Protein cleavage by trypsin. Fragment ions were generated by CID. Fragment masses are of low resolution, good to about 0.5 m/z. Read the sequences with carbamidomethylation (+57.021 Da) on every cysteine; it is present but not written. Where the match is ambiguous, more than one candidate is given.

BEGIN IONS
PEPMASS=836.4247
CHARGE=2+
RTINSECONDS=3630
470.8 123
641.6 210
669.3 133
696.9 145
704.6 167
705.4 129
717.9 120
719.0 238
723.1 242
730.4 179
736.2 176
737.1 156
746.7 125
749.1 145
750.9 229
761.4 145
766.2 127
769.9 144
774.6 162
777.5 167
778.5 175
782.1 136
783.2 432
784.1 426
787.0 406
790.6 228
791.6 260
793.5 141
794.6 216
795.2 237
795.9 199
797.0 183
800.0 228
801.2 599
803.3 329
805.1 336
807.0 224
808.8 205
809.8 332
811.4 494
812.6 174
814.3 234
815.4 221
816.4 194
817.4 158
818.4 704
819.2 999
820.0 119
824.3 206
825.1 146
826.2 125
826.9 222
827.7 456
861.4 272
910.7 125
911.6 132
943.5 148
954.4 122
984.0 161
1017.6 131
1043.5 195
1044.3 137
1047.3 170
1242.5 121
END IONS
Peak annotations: b8-18 (793.5), b8 (811.4), b8 13C (812.6), parent-18^2+ (827.7), y9 (861.4), y11 (1047.3)
Peptide candidates:
  LLLGDLGEAADDSPASK (prob. 90%)
Modifications: none; Theoretical neutral mass: 1670.8363 Da; Backbone bonds with an ion: 2 of 16; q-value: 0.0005; Observed mass: 1670.835 Da